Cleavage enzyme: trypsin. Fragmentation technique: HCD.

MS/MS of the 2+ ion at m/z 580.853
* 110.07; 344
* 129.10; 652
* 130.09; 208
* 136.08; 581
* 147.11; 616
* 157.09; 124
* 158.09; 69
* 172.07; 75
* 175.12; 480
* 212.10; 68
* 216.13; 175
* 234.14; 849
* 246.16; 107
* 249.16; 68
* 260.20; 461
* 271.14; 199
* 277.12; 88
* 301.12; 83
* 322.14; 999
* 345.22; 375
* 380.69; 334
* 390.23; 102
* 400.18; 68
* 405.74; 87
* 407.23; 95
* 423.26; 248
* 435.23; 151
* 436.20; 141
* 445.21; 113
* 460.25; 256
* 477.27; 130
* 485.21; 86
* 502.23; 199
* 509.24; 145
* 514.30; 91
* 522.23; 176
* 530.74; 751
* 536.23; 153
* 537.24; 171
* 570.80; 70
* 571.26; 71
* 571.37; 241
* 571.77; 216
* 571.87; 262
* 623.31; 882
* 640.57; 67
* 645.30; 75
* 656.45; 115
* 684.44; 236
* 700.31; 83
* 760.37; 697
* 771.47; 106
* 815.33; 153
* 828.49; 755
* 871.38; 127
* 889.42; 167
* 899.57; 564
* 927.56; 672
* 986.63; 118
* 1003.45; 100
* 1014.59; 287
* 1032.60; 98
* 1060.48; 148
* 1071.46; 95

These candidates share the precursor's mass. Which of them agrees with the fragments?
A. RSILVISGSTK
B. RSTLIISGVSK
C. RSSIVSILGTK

Chosen: B (RSTLIISGVSK).

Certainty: confident, 99%
Assignments: 234.14 (y2), 828.49 (b8), 927.56 (b9), 129.10 (y1-H2O), 147.11 (y1), 899.57 (a9), 1014.59 (b10), 684.44 (b6), 130.09 (y1-NH3), 216.13 (y2-H2O), 477.27 (y5), 656.45 (a6), 771.47 (b7), 390.23 (y4), 405.74 (b8-H2O^2+)